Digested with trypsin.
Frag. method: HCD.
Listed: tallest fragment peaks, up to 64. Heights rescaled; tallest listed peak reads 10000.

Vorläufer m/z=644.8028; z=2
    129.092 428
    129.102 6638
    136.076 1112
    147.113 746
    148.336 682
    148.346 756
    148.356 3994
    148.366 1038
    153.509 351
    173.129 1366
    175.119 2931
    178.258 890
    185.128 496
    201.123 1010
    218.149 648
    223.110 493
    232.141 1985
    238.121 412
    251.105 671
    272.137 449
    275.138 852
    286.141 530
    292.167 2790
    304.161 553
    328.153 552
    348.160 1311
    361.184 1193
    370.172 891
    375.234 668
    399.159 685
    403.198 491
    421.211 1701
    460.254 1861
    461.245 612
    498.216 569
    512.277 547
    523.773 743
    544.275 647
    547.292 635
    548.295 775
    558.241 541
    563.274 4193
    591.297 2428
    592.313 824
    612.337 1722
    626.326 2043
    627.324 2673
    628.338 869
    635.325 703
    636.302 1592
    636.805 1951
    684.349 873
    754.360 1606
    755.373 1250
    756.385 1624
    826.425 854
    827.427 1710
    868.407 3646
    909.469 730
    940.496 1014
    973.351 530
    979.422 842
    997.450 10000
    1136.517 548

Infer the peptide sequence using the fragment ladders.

The precursor at m/z 644.8028, charge 2+, has a neutral mass of 1287.591 Da.

y ladder, read from the C-terminal end, beginning with water plus a proton (19.018):
y1 175.119: +156.101 = R
y2 232.141: +57.022 = G
y3 361.184: +129.043 = E
y4 460.254: +99.070 = V
y5 591.297: +131.043 = M
y6 754.360: +163.063 = Y
y7 868.407: +114.047 = N
y8 997.450: +129.043 = E
Whole peptide (MH+) minus the last y ion: 291.15 = a gap that fits K + Y (order open)

b ladder, read from the N-terminal end, beginning with a proton (1.007):
b2 292.167: +291.160 = a gap that fits K + Y (order open)
b3 421.211: +129.044 = E

What the steps support is [291.160 Da]ENYMVEGR; they leave the rest open.

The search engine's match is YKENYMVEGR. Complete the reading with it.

- YK: calculated 291.158, observed 291.160
Peptide mass: 1287.592 Da (calculated).

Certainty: near certain, 99%
Labelled peaks: 997.450 -> y_8, 563.274 -> y_9^2, 868.407 -> y_7, 175.119 -> y_1, 292.167 -> b_2, 591.297 -> y_5, 232.141 -> y_2, 636.805 -> precursor-NH3^2 M+1, 460.254 -> y_4, 421.211 -> b_3, 754.360 -> y_6, 636.302 -> precursor-NH3^2, 361.184 -> y_3, 136.076 -> immonium Y, 275.138 -> b_2-NH3, 979.422 -> y_8-H2O, 286.141 -> internal VEG, 403.198 -> b_3-H2O